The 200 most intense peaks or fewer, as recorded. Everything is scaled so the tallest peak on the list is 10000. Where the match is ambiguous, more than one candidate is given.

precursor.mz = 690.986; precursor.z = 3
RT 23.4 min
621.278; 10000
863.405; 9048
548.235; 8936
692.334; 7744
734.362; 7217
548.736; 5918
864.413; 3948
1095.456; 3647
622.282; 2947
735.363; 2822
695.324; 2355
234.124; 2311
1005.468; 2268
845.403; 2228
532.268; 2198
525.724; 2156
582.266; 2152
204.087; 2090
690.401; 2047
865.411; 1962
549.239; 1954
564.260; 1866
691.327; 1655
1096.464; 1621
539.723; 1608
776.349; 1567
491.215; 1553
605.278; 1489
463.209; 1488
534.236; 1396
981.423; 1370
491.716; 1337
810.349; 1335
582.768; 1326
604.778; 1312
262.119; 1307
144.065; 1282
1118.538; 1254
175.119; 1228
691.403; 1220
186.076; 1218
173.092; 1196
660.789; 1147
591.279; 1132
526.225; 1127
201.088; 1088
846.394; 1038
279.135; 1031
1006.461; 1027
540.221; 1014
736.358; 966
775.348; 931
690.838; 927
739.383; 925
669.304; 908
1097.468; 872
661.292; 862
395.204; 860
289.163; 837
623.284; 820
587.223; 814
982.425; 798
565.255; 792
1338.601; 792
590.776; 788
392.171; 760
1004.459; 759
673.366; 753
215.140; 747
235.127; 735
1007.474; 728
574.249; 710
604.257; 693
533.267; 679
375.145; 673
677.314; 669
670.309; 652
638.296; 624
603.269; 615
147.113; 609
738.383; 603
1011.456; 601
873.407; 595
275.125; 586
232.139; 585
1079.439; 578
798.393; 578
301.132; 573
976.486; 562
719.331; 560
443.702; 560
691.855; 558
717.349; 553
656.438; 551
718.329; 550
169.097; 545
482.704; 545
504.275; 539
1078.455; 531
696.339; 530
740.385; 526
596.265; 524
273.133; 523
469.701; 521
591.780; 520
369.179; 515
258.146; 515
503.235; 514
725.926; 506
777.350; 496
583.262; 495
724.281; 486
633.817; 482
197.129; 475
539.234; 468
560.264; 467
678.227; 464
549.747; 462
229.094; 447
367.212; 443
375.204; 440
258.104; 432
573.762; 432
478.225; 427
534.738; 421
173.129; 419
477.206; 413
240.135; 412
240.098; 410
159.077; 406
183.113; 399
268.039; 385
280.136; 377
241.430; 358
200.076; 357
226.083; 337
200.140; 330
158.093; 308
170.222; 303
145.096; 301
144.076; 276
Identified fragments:
y1 +R: 175.119
y2 +G: 232.139
y3 +C[+57.0215]: 392.171
y4 +A: 463.209
y5 +T: 564.260
y6 +G: 621.278
y7 +L: 734.362
y8 +E: 863.405
y9 +I: 976.486
y16+++: 605.278
y17+++ +V: 638.296
b2 +TG: 159.077
b3 +V: 258.146
b4 +H: 395.204
b5 +H: 532.268
b6 +Y: 695.324
b7 +N[+0.9840]: 810.349
b9 +GN: 981.423
b9++: 491.215
b10 +N: 1095.456
b10++: 548.235
b11++ +I: 604.778
b12++ +E: 669.304
y1-NH3: 158.093
y3-NH3: 375.145
y6-H2O: 603.269
y6-NH3: 604.257
y8-H2O: 845.403
b3-H2O: 240.135
b6-H2O: 677.314
b9-NH3++: 482.704
b10-H2O++: 539.234
b10-NH3++: 539.723
b11-NH3++: 596.265
b12-NH3++: 660.789
a4: 367.212
int TA-CO: 145.096
int TA: 173.092
int NN: 229.094
int HY-CO: 273.133
int HH: 275.125
int HY: 301.132
b9++ isotope: 491.716
b5 isotope: 533.267
b10-NH3++ isotope: 540.221
b10++ isotope: 548.736
b10++ 2nd isotope: 549.239
y6 isotope: 622.282
y6 2nd isotope: 623.284
b12-NH3++ isotope: 661.292
y7 isotope: 735.363
y8 isotope: 864.413
y8 2nd isotope: 865.411
b9 isotope: 982.425
b10 isotope: 1096.464
b10 2nd isotope: 1097.468
Sequences that fit: {"TGVHHYN[+0.9840]GNNIELGTAC[+57.0215]GR": 0.95}
Chemical formula: C85H131N29O30S
Theoretical neutral mass: 2069.9337 Da
Explained intensity: 58%
Bond coverage: 16 of 18
Precursor neutral mass: 2069.936 Da

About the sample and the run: Proteins were cut into peptides with trypsin. The peptide ions were fragmented by HCD.